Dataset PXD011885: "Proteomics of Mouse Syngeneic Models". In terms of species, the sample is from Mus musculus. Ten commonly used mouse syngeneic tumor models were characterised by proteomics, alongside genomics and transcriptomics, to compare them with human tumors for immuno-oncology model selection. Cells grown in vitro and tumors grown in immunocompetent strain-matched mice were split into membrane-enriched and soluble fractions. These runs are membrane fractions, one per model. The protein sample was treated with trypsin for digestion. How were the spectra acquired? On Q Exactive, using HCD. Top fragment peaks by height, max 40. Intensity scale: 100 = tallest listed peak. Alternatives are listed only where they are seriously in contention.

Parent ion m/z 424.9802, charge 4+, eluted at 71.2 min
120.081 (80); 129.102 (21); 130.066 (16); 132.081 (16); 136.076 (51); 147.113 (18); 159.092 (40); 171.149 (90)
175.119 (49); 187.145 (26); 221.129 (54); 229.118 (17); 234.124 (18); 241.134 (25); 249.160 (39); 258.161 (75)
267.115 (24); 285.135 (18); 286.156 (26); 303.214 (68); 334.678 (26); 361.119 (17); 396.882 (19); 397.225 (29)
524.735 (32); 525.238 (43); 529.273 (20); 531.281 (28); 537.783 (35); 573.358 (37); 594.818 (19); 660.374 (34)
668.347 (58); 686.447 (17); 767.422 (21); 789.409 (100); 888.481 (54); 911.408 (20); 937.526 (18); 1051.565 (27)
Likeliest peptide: ITFFHNAVVHENLR
P(correct): 0.99
Lower-ranked matches: none
Modified residues: none | Formula: C78H117N23O20 | Error: +4.2 ppm | Explained intensity: 26% | Cleavages seen: 7 of 13 | Order not fixed by the main ion series: I1-F4, A7-V8, E11-L13
Identified fragments:
120.081 → immonium F
175.119 → y1
187.145 → a2
334.678 → y5²⁺
396.882 → y10³⁺
531.281 → y4
594.818 → y10²⁺
668.347 → y5
767.422 → y6
937.526 → y8
1051.565 → y9